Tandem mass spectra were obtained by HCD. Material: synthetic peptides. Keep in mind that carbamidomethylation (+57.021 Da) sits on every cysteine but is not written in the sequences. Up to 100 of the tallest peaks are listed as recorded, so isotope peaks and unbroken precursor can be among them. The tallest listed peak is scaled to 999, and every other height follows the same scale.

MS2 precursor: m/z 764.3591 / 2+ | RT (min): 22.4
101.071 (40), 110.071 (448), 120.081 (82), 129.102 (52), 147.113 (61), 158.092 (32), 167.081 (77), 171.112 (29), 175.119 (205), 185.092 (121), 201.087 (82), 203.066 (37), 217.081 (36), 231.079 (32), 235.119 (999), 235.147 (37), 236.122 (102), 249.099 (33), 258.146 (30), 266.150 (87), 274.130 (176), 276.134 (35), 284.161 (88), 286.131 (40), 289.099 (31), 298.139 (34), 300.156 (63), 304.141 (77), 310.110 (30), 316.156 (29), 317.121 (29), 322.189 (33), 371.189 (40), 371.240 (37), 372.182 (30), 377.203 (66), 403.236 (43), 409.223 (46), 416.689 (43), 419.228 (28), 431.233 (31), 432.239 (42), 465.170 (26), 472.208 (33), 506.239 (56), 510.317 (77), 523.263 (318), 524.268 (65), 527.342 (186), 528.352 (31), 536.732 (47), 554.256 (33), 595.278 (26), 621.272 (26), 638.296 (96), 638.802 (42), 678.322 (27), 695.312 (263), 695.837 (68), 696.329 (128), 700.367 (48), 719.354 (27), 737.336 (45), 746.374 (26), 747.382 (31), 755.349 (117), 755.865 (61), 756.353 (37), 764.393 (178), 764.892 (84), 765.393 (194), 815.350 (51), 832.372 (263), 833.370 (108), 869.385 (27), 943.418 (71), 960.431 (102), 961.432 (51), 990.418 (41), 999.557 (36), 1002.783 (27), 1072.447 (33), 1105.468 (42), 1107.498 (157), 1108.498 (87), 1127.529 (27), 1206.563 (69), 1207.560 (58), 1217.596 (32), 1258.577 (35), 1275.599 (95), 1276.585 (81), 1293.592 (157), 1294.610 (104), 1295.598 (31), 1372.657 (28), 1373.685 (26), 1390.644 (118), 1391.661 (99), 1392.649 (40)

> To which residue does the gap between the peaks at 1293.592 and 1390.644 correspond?
The distance between the peaks is 97.052, which fits the residue mass of proline (P), 97.053.

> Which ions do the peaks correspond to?
ion	m/z
y1	175.119
y2	322.189
y3	409.223
y4	523.263
y5	638.296
y6	695.312
y7	832.372
y7++	416.689
y8	960.431
y9	1107.498
y9++	554.256
y10	1206.563
y11	1293.592
y12	1390.644
y12++	695.837
b2	235.119
y1-NH3	158.092
y4-NH3	506.239
y7-NH3	815.350
y8-NH3++	472.208
y10-NH3++	595.278
y11-H2O	1275.599
y11-NH3	1276.585
y12-H2O	1372.657
b3-H2O	304.141
p-H2O++	755.349
internal-PS-H2O	167.081
internal-PS	185.092
internal-PSV-H2O	266.150
internal-FQ	276.134
internal-PSV	284.161
internal-PSVF	431.233
Imm-Q	101.071
Imm-H	110.071
Imm-F	120.081
b2 M+1	236.122
y4 M+1	524.268
y7 M+1	833.370
y8 M+1	961.432
y9 M+1	1108.498
y10 M+1	1207.560

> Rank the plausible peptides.
#1 HPSVFQHGDNSFR: almost certain

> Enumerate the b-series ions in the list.
b2.

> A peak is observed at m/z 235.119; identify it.
For m/z 235.119, the assignment is b2: the first 2 residues (HP), charge 1+.

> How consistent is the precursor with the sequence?
With a calculated m/z of 764.3580, the error comes to +1.4 ppm.